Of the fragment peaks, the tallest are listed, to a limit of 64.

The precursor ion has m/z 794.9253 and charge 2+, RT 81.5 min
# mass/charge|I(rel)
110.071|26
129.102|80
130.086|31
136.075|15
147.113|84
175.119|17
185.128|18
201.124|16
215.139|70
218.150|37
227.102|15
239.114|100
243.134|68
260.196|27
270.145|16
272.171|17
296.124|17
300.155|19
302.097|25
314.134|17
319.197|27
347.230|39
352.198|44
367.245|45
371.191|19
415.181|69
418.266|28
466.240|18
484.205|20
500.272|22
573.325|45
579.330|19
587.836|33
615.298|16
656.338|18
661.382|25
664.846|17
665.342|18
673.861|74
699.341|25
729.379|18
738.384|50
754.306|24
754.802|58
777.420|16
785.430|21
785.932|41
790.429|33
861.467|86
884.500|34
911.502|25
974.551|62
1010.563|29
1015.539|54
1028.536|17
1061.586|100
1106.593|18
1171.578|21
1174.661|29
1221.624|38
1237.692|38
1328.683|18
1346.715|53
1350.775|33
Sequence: LEGDLSLAEKDVTAK, 95%
Modifications: none; Formula: C68H117N17O26; Explained intensity: 53%; Cleavages seen: 13 of 14; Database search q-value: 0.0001; Observed mass: 1587.836 Da
Identified fragments: 147.113 is y_1 | 218.150 is y_2 | 319.197 is y_3 | 418.266 is y_4 | 661.382 is y_6 | 790.429 is y_7 | 861.467 is y_8 | 974.551 is y_9 | 1061.586 is y_10 | 1174.661 is y_11 | 587.836 is y_11++ | 1346.715 is y_13 | 673.861 is y_13++ | 738.384 is y_14++ | 243.134 is b_2 | 300.155 is b_3 | 415.181 is b_4 | 615.298 is b_6 | 1171.578 is b_11 | 129.102 is y_1-H2O | 130.086 is y_1-NH3 | 201.124 is y_2-NH3 | 665.342 is y_13-NH3++ | 729.379 is y_14-H2O++ | 215.139 is a_2 | 185.128 is internal LA | 302.097 is internal EGD

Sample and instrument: The study's record names Homo sapiens and Mus musculus. The protease here was trypsin. The data come from Q Exactive.